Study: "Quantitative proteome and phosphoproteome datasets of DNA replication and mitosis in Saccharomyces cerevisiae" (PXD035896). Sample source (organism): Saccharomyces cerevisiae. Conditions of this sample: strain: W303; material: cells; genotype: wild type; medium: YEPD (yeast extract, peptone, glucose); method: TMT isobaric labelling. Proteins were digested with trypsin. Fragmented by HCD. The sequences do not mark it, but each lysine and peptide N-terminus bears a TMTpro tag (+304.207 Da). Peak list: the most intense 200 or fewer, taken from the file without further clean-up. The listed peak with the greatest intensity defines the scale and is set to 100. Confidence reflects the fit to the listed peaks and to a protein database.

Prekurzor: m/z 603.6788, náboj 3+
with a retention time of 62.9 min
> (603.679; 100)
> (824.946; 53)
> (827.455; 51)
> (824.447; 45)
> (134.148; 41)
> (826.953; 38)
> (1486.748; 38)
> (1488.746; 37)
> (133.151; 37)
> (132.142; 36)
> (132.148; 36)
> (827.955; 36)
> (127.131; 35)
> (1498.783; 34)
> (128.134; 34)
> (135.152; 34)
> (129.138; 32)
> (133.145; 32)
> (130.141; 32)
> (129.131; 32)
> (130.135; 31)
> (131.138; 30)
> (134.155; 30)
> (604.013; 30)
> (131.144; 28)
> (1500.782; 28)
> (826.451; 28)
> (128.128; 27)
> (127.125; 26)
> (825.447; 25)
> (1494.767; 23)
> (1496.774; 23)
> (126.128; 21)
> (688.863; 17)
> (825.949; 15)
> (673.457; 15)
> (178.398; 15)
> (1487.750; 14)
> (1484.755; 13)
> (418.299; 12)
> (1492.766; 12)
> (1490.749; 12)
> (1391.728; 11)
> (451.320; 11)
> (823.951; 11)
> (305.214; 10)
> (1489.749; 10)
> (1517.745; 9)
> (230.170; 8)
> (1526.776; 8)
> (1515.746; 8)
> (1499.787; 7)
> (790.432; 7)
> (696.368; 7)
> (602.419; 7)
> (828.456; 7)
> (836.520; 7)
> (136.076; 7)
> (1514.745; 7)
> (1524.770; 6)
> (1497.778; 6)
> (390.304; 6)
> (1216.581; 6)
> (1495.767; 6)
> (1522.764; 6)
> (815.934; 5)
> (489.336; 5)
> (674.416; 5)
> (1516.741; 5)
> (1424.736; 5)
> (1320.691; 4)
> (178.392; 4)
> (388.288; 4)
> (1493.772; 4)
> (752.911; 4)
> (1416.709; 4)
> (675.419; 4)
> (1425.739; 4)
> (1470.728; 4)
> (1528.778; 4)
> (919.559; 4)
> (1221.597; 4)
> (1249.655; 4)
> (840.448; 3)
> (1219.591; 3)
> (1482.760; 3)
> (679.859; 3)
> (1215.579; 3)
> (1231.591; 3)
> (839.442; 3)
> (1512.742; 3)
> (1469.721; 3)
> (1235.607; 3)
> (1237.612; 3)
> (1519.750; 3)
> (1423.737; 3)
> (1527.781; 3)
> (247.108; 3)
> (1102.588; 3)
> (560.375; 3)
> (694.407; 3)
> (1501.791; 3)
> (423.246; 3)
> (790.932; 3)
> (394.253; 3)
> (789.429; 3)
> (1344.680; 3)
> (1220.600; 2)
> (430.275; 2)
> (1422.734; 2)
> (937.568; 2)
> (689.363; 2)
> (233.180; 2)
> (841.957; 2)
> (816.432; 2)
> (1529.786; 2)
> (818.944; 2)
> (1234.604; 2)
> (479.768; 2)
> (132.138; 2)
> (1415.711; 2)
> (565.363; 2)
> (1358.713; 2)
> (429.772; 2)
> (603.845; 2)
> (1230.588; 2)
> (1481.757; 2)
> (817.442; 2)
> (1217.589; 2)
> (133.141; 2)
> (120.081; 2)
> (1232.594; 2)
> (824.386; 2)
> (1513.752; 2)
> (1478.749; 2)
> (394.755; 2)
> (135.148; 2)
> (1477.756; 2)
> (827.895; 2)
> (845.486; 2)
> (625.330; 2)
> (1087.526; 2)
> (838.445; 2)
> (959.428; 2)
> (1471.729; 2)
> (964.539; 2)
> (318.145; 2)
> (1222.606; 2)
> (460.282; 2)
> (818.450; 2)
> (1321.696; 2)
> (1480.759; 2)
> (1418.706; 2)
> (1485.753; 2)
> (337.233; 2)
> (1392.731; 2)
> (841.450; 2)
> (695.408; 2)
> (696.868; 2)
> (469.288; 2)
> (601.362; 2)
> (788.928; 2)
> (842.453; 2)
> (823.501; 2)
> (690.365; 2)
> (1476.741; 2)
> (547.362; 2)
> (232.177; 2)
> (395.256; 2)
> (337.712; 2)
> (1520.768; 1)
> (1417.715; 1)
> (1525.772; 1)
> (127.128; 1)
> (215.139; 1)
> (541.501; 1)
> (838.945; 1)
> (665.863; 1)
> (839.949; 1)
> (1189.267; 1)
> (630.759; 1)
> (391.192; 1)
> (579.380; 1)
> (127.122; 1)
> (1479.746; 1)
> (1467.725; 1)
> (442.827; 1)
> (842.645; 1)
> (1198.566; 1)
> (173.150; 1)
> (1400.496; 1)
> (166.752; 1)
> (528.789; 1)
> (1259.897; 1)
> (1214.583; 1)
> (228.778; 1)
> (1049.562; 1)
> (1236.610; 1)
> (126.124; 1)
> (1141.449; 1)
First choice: unidentified
Neutral mass: 1808.015 Da